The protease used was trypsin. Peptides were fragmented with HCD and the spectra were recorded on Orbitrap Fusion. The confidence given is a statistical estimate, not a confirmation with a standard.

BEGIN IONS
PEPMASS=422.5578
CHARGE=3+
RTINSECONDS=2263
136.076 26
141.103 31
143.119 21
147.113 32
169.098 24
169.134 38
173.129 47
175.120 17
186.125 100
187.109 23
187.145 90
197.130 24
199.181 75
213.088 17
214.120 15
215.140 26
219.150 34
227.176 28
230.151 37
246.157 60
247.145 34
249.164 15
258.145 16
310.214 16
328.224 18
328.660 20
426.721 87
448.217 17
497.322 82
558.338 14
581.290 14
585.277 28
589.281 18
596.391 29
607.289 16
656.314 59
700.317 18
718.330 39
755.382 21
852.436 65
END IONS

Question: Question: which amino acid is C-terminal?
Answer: The residue is arginine (R).

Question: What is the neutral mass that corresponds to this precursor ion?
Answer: The calculation (m/z − 1.00728) × 3 returns 1264.652 Da.

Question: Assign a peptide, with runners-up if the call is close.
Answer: NVSLPVAHSDAR
Reliability: very high, 99%

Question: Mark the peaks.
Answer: 175.120 (y1), 186.125 (a2), 214.120 (b2), 246.157 (y2), 310.214 (int. LPV), 328.660 (y6 2+), 426.721 (y8 2+), 448.217 (y4), 585.277 (y5), 607.289 (int. PVAHSD), 656.314 (y6), 755.382 (y7), 852.436 (y8)

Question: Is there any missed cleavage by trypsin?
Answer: No site was missed.

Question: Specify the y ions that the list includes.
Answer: y1, y2, y4, y5, y6, y7 and y8.